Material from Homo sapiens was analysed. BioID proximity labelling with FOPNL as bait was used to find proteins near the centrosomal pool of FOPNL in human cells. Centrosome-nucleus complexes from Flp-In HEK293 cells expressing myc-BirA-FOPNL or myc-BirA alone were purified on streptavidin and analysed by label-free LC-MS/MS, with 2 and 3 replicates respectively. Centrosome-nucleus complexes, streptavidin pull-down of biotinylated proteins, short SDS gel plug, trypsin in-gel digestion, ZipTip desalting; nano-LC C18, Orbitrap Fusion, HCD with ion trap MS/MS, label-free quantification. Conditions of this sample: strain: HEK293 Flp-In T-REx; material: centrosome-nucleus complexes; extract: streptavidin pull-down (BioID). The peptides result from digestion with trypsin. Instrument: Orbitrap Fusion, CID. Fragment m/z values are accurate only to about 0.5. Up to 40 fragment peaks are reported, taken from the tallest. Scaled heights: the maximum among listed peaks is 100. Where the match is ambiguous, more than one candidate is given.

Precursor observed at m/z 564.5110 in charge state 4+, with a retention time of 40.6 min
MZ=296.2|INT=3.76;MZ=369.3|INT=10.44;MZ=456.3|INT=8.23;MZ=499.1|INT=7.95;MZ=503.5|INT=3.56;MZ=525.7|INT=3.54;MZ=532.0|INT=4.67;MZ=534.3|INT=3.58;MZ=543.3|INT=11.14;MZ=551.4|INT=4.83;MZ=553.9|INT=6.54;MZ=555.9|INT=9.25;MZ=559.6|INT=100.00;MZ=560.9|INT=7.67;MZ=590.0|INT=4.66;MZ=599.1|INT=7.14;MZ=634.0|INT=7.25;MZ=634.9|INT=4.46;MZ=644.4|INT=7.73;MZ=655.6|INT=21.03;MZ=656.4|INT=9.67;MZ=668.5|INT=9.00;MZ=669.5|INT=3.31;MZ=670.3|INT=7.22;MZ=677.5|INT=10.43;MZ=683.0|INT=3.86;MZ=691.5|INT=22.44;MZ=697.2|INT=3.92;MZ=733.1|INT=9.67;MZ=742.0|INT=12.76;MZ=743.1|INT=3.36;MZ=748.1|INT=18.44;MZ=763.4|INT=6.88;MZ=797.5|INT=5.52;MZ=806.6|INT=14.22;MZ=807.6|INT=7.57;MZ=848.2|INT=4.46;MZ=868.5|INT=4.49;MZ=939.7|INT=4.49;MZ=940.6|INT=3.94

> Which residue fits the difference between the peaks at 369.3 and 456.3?
The gap comes to 87.0. The residue that fits is serine (S), residue mass 87.0.

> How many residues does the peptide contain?
The peptide is 20 residues long.

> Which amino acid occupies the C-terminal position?
The residue is arginine (R).

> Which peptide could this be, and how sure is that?
LHDFLAHSSEESEETSSPPR 0.99

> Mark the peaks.
369.3: y3
456.3: y4
543.3: y5
559.6: y10++
634.0: b11++
644.4: y6
677.5: b12++
733.1: b13-H2O++
742.0: b13++
806.6: b14++ or y15-H2O++

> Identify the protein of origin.
Transcriptional regulator ATRX (ATRX, P46100), residues 18 to 37.

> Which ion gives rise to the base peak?
The ion y10++ gives the peak at m/z 559.6; it corresponds to the last 10 residues (ESEETSSPPR), charge 2+.

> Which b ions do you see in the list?
b11, b12 and b13.